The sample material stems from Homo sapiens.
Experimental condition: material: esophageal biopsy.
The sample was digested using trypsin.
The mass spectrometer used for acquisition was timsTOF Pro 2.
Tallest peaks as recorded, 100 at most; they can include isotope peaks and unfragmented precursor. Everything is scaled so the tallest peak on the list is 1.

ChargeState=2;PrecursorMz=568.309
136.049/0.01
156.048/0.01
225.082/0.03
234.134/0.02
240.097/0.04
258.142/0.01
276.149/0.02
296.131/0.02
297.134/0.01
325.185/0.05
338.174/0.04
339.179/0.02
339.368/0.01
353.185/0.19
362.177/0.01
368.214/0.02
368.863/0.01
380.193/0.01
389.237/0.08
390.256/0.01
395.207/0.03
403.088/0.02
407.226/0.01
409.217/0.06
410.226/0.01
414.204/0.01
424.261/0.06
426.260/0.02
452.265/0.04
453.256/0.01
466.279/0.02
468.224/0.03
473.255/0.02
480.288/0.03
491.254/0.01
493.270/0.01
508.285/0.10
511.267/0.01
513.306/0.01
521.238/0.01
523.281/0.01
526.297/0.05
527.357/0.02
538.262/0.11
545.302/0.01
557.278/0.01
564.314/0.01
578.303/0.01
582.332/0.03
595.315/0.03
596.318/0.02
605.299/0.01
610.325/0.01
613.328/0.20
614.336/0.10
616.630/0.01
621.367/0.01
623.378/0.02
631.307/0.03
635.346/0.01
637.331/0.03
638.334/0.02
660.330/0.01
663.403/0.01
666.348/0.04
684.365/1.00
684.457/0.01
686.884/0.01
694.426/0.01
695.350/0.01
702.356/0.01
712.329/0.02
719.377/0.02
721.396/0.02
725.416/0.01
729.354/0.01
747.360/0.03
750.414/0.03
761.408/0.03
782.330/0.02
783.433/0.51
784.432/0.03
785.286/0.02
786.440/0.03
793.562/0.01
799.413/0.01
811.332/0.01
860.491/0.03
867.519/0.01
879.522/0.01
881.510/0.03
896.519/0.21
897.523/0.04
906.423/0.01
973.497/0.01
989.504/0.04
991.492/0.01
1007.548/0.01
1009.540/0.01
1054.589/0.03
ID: (pyro)-QQLVASHLEK (very high)
PTMs: cyclisation to pyroglutamate on the N-terminus; Theoretical neutral mass: 1134.6033 Da; Share of listed intensity explained: 67%; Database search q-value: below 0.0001; Species: Homo sapiens; Neutral mass: 1134.603 Da
Assignments: 684.37: y6, 783.43: y7, 896.52: y8, 613.33: y5, 353.19: b3, 508.29: y4-H2O, 614.34: y5 isotope, 389.24: y3, 409.22: int. ASHL, 526.30: y4, 325.19: a3, 240.10: b2, 666.35: y6-H2O, 989.50: b9, 897.52: y8 isotope, 784.43: y7 isotope, 595.32: y5-H2O, 596.32: y5-H2O isotope, 276.15: y2, 610.33: b6, 729.35: b7-H2O, 523.28: b5, 258.14: y2-H2O, 1007.55: y9-NH3, 380.19: int. HLE